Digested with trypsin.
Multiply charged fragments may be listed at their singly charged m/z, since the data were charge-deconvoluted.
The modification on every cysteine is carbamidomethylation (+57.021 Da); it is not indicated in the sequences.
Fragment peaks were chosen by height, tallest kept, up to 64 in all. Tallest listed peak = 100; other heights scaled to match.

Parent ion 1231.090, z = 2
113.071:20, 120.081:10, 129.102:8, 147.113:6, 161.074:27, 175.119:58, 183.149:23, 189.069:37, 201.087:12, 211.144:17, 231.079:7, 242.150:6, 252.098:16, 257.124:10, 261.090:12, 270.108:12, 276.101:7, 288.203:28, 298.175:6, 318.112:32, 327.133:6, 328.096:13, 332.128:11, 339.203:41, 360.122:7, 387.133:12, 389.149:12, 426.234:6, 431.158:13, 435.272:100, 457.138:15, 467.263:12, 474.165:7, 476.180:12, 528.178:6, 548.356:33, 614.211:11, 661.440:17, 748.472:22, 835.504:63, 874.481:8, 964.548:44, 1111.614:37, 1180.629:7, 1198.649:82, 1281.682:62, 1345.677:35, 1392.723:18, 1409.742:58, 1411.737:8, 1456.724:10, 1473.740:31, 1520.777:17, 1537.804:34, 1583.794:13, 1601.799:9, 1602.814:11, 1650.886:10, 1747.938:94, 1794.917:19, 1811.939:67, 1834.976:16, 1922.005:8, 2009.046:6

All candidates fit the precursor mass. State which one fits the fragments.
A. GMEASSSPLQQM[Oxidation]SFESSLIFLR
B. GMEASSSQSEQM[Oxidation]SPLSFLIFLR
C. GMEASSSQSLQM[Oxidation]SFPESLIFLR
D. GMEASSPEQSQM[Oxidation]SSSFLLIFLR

Answer A: GMEASSSPLQQM[Oxidation]SFESSLIFLR.

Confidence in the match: 99%
Annotation: 435.272 [y3+], 1747.938 [y15-CH4SO+], 1198.649 [y10+], 1811.939 [y15+], 835.504 [y7+], 1281.682 [y11-CH4SO+], 175.119 [y1+], 1409.742 [y12-CH4SO+], 964.548 [y8+], 339.203 [int. PLQ], 189.069 [b2+], 1111.614 [y9+], 1345.677 [y11+], 1537.804 [y13-CH4SO+], 548.356 [y4+], 318.112 [b3+], 1473.740 [y12+], 288.203 [y2+], 161.074 [a2+], 183.149 [int. PL-CO], 748.472 [y6+], 1794.917 [y15-NH3+], 211.144 [int. PL], 661.440 [y5+], 1834.976 [y16-CH4SO+], 1583.794 [y13-H2O+], 261.090 [int. ME], 476.180 [b5+], 467.263 [int. PLQQ], 389.149 [b4+], 201.087 [int. EA], 1602.814 [y13+ isotope], 332.128 [int. MEA], 120.081 [imm(F)], 1456.724 [y12-NH3+], 1650.886 [y14-CH4SO+], 257.124 [int. QQ], 1601.799 [y13+], 1922.005 [y17-CH4SO+], 1180.629 [y10-H2O+], 276.101 [int. QM[Oxidation]], 298.175 [int. SPL], 426.234 [int. SPLQ], 242.150 [int. LQ], 2009.046 [y18-CH4SO+]